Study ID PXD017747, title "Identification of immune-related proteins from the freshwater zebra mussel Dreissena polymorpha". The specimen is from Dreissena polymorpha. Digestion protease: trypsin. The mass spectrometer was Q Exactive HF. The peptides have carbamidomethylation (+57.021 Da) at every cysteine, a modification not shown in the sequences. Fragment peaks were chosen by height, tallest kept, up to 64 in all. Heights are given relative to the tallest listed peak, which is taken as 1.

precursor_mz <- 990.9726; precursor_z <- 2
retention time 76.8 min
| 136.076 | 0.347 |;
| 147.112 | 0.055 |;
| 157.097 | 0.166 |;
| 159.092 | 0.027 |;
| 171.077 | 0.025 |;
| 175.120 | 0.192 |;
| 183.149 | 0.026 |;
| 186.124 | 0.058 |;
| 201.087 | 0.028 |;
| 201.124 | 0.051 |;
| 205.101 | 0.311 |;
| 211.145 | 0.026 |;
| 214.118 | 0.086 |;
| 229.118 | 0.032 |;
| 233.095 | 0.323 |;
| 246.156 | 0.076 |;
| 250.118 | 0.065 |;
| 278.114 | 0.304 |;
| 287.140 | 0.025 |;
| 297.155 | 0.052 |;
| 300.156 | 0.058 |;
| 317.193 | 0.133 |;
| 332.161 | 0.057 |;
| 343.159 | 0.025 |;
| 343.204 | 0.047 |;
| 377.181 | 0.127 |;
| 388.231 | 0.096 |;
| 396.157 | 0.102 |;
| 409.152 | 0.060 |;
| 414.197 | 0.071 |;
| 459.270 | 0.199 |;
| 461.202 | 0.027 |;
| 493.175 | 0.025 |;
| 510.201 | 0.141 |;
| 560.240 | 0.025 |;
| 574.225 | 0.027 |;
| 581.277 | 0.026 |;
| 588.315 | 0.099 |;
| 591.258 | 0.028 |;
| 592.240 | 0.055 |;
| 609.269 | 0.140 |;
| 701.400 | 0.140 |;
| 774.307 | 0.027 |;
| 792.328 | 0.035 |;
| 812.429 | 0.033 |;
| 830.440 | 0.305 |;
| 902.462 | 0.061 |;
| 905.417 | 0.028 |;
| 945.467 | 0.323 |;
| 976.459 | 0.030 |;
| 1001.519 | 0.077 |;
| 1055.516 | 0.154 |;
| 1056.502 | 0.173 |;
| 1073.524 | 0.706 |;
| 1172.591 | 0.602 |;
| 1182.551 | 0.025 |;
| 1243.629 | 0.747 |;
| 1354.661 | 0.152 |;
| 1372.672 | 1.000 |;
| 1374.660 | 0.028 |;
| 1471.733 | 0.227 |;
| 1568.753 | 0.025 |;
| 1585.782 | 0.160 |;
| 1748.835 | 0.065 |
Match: TMYNVEAVQDELEAAAAR
Assignment confidence: almost certain, 99%
Mods: none | Calculated mass: 1979.9259 Da | Intensity explained: 90% | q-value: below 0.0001 | Source protein: Ankyrin (DPMN_032705, A0A9D4RI74) | Neutral mass: 1979.931 Da | Order not fixed by the main ion series: T1-M2
Peak annotations: immonium Y = 136.08, y1 = 175.12, int. NV-CO = 186.12, int. EA = 201.09, int. VE-CO = 201.12, a2 = 205.10, int. NV = 214.12, int. VE = 229.12, b2 = 233.10, y2 = 246.16, int. YN-CO = 250.12, int. YN = 278.11, int. VEA = 300.16, y3 = 317.19, int. NVE = 343.16, int. YNV = 377.18, y4 = 388.23, b3 = 396.16, int. MYN = 409.15, int. NVEA = 414.20, y5 = 459.27, b4-NH3 = 493.18, b4 = 510.20, a5 = 581.28, y6 = 588.32, b5-H2O = 591.26, b5-NH3 = 592.24, b5 = 609.27, y7 = 701.40, b7-NH3 = 792.33, y8-H2O = 812.43, y8 = 830.44, y9 = 945.47, y10-H2O = 1055.52, y10-NH3 = 1056.50, y10 = 1073.52, y11 = 1172.59, y12 = 1243.63, y13-H2O = 1354.66, y13 = 1372.67, y14 = 1471.73, y15-NH3 = 1568.75, y15 = 1585.78, y16 = 1748.84